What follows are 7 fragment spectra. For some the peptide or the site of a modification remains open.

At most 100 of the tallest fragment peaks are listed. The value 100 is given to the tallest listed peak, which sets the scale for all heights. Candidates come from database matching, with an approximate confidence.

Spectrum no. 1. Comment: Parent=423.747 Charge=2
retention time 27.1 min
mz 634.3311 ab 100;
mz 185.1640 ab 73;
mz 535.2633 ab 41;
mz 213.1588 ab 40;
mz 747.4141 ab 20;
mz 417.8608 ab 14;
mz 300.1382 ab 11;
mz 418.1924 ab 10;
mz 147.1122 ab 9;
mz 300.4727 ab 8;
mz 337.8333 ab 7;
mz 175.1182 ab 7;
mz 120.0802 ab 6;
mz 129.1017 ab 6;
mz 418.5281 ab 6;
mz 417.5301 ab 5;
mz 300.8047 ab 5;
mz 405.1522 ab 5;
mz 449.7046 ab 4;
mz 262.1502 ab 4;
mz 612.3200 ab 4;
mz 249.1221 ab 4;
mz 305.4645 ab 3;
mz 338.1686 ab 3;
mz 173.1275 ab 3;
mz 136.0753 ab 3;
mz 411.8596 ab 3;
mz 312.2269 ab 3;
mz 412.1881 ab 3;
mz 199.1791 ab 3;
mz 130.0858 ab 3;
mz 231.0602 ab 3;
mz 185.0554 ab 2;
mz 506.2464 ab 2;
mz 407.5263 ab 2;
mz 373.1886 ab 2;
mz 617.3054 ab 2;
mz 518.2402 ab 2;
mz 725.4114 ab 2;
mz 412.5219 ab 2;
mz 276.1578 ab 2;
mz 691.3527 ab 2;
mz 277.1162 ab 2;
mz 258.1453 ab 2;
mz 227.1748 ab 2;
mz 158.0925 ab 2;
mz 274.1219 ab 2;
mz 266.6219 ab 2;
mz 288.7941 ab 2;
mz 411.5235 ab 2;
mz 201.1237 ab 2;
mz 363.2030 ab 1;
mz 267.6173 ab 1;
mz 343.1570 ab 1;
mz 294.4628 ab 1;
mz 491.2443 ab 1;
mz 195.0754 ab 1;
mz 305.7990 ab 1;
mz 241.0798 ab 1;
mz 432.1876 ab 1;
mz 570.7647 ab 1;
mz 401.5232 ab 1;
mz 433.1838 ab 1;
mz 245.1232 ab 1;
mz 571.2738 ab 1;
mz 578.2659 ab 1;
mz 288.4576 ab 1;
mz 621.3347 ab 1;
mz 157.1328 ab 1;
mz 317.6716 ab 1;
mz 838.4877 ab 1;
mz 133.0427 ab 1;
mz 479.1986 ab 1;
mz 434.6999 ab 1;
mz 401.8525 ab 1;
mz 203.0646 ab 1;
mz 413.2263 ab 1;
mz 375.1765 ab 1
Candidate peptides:
1. VLVLC[+57.0215]SR (0.75)
Peaks accounted for: 175.1182 = y1, 262.1502 = y2, 535.2633 = y4, 634.3311 = y5, 317.6716 = y5²⁺, 747.4141 = y6, 213.1588 = b2, 312.2269 = b3, 158.0925 = y1-NH3, 245.1232 = y2-NH3, 405.1522 = y3-NH3, 518.2402 = y4-NH3, 617.3054 = y5-NH3, 185.1640 = a2, 274.1219 = internal LC[+57.0215], 373.1886 = internal VLC[+57.0215], 133.0427 = imm C(cam)

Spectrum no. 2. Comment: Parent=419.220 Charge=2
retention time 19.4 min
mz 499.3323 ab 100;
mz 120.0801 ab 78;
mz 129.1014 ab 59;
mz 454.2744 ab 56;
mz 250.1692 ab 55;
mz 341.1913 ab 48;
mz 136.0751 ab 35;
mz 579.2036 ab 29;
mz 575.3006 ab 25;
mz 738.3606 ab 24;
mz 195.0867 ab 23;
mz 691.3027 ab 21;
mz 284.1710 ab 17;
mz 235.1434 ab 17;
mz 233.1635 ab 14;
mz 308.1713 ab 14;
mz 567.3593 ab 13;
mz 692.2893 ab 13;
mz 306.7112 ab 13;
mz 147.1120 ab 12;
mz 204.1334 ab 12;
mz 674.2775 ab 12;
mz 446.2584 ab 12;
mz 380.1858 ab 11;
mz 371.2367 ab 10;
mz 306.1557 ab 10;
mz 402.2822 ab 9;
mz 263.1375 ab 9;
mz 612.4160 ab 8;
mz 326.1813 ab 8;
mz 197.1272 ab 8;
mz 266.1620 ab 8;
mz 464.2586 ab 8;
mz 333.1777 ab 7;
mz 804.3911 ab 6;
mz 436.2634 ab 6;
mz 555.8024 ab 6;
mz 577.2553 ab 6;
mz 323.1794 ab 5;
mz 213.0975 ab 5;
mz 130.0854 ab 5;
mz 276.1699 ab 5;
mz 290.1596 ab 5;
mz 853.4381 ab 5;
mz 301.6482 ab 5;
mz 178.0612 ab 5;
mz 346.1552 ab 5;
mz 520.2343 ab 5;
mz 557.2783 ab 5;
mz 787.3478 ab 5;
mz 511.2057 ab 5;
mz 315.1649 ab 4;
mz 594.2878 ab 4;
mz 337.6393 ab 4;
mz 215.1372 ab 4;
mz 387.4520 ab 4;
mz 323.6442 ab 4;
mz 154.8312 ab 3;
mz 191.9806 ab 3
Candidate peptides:
1. VYELEGK (0.98)
Calculated monoisotopic mass: 836.4280 Da
Peaks accounted for: 147.1120 = y1, 204.1334 = y2, 333.1777 = y3, 446.2584 = y4, 575.3006 = y5, 738.3606 = y6, 263.1375 = b2, 129.1014 = y1-H2O, 130.0854 = y1-NH3, 315.1649 = y3-H2O, 235.1434 = a2, 136.0751 = imm Y

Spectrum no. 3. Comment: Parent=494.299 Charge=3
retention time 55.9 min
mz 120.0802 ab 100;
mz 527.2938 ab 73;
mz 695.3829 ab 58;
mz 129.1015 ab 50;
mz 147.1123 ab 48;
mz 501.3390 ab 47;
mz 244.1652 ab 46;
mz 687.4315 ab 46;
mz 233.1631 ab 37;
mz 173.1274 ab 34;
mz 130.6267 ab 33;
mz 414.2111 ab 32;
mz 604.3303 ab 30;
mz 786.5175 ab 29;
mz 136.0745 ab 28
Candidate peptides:
1. HYLLPAVSVLLQK (0.90)
Calculated monoisotopic mass: 1479.8813 Da
Peaks accounted for: 147.1123 = y1, 501.3390 = y4, 687.4315 = y6, 786.5175 = y7, 414.2111 = b3, 527.2938 = b4, 695.3829 = b6, 129.1015 = y1-H2O, 136.0745 = imm Y

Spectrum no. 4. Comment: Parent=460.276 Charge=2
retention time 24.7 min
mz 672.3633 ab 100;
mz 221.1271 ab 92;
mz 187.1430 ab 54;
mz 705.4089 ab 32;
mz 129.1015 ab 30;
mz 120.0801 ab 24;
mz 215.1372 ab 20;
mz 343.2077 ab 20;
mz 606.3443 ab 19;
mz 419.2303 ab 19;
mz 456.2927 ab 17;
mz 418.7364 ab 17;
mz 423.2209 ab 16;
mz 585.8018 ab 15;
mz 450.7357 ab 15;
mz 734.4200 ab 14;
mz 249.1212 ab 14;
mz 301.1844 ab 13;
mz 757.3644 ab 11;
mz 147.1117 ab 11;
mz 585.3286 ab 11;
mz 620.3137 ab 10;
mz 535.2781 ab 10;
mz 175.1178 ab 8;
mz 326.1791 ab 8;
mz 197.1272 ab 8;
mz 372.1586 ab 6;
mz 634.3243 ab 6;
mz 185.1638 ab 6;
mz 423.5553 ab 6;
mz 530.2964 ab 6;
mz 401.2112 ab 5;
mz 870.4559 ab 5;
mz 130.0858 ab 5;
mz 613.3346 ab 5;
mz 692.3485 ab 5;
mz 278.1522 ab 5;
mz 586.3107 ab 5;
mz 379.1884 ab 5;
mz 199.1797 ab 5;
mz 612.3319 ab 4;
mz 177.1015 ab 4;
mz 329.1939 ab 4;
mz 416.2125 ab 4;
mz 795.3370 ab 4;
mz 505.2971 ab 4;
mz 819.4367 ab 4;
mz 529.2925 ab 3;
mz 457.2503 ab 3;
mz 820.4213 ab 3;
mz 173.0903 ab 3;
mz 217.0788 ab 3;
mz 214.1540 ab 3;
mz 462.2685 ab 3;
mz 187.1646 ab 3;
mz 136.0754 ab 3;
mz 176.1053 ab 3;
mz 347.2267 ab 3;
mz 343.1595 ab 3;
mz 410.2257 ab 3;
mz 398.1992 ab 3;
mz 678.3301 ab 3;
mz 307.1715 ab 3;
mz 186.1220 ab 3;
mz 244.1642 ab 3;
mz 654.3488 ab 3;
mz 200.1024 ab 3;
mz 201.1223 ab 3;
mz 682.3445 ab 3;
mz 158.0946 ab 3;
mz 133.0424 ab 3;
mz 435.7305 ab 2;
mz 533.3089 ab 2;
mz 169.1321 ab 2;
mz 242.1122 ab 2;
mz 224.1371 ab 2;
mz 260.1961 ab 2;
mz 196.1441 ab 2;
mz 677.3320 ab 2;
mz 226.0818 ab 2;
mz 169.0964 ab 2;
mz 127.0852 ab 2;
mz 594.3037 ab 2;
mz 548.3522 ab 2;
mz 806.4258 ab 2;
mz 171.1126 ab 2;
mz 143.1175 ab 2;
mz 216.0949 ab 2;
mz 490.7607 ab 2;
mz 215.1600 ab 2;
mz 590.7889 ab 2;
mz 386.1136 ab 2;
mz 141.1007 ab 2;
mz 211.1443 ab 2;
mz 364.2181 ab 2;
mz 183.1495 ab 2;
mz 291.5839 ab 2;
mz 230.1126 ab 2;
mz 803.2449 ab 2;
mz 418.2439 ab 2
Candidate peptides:
1. TLVTSASLK (0.90)
Calculated monoisotopic mass: 918.5386 Da
Peaks accounted for: 147.1117 = y1, 260.1961 = y2, 347.2267 = y3, 505.2971 = y5, 606.3443 = y6, 705.4089 = y7, 215.1372 = b2, 129.1015 = y1-H2O, 130.0858 = y1-NH3, 201.1223 = y4-NH3²⁺, 197.1272 = b2-H2O, 187.1430 = a2

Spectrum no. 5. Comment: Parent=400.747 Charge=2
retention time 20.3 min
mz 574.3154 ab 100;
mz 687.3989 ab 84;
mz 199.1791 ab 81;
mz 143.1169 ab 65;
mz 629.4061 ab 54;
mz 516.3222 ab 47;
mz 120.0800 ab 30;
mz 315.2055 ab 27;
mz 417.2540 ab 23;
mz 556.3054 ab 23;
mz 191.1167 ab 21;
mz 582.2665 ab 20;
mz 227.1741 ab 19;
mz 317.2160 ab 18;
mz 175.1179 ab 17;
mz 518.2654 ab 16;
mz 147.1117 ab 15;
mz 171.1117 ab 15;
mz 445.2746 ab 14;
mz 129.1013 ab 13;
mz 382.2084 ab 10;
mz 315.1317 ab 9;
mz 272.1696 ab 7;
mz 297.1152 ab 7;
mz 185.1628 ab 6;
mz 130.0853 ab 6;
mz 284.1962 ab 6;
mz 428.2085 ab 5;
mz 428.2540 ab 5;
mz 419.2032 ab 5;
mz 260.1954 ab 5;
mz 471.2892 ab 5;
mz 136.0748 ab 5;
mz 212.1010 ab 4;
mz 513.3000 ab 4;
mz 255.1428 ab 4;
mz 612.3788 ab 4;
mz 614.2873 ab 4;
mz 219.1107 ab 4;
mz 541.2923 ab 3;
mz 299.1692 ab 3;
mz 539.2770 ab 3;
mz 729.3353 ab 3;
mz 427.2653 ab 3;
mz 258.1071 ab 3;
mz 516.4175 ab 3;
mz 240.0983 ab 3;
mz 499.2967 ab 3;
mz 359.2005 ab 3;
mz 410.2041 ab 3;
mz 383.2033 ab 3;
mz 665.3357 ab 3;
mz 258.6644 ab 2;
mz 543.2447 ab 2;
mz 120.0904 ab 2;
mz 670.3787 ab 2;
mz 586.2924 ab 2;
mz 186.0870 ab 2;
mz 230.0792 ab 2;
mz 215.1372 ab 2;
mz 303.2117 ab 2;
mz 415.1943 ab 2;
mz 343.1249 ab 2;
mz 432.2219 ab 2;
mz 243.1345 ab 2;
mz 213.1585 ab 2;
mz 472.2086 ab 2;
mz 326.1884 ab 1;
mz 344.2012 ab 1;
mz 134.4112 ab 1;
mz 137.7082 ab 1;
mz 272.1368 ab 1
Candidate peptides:
1. LLEQGIK (0.95)
Calculated monoisotopic mass: 799.4804 Da
Peaks accounted for: 147.1117 = y1, 260.1954 = y2, 317.2160 = y3, 445.2746 = y4, 574.3154 = y5, 687.3989 = y6, 344.2012 = y6²⁺, 227.1741 = b2, 541.2923 = b5, 129.1013 = y1-H2O, 130.0853 = y1-NH3, 427.2653 = y4-H2O, 556.3054 = y5-H2O, 670.3787 = y6-NH3, 199.1791 = a2, 513.3000 = a5, 143.1169 = internal GI-CO, 171.1117 = internal GI, 186.0870 = internal QG, 215.1372 = internal LE-CO, 240.0983 = internal EQ-H2O, 243.1345 = internal LE, 258.1071 = internal EQ, 299.1692 = internal QGI, 428.2085 = internal LEQG

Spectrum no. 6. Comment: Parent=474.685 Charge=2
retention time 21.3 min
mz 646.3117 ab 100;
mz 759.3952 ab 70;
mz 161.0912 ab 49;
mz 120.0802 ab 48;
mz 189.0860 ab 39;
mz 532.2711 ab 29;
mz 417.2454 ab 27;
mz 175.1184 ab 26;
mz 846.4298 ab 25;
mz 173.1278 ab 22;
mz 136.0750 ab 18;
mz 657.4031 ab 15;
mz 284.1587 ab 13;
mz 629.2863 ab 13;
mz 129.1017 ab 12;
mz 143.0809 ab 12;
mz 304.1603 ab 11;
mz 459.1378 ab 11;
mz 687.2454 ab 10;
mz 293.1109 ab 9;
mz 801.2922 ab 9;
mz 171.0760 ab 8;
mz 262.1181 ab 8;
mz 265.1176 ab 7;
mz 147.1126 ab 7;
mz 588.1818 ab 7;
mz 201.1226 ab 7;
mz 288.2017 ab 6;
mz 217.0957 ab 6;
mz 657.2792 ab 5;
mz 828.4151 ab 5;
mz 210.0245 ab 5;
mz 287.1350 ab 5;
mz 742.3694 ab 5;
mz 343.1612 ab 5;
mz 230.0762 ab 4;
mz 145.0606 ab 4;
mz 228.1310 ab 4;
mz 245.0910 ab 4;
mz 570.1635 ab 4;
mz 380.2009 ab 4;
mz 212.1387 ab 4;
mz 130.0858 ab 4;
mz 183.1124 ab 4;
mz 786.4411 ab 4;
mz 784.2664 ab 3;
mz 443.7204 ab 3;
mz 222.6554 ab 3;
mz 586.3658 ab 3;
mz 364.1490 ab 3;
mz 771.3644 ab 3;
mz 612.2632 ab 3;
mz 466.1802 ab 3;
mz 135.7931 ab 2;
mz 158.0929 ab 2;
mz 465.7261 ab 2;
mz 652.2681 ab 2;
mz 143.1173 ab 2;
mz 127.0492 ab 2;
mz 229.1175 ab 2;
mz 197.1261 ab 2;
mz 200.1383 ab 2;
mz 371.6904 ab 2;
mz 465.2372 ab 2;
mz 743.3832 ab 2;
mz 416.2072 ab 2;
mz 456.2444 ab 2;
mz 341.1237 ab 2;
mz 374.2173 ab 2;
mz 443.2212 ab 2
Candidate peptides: none found

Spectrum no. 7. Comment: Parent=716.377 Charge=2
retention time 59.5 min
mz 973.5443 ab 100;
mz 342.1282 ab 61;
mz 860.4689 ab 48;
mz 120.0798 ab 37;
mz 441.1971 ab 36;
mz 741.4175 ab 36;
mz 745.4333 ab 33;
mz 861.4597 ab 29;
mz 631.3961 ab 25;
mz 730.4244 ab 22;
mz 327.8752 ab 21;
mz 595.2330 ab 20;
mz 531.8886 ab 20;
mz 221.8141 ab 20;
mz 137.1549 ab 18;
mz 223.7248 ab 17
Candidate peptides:
1. [+42.0106]-TESVLDNPIFVR (0.90)
Calculated monoisotopic mass: 1430.7405 Da
Peaks accounted for: 631.3961 = y5, 745.4333 = y6, 860.4689 = y7, 973.5443 = y8, 342.1282 = b3-H2O, 441.1971 = b4-H2O, 120.0798 = imm F

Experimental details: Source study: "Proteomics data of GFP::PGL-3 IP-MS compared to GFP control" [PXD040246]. The material is from Caenorhabditis elegans. Sample conditions: material: embryos; treatment: heat stress (26 °C); extract: GFP-Trap immunoprecipitation. Digestion was done with trypsin. Spectra were acquired by HCD fragmentation; the instrument was Orbitrap Exploris 480.